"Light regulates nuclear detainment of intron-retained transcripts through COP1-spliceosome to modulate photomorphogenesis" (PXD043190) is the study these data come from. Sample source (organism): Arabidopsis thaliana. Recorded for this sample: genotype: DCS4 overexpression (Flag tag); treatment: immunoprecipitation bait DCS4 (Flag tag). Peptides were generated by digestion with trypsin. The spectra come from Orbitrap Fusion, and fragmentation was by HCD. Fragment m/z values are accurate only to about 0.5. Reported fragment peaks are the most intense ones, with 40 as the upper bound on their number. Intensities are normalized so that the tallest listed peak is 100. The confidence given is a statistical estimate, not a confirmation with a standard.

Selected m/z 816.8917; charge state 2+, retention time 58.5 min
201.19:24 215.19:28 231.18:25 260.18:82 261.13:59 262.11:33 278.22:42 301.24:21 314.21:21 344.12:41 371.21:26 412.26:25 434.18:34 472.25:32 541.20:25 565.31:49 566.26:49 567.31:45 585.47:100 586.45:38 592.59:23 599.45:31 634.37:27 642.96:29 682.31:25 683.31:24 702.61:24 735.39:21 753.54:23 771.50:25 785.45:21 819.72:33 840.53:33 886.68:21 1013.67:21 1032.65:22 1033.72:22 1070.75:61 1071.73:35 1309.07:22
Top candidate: DDLKLPTDDGLTAQM
Probability correct: 0.99
Modified residues: none; Monoisotopic mass: 1631.7713 Da; Mass error: -1.5 ppm; Bonds covered: 11 of 14; Residues whose order the peaks leave open: T7-D8, Q14-M15
Marked peaks:
278.22,y2+
735.39,y7+
231.18,b2+
344.12,b3+
472.25,b4+
585.47,b5+
682.31,b6+
1013.67,b9+
1070.75,b10+
592.59,b11++
642.96,b12++
260.18,y2-H2O+
586.45,b5+ isotope
1071.73,b10+ isotope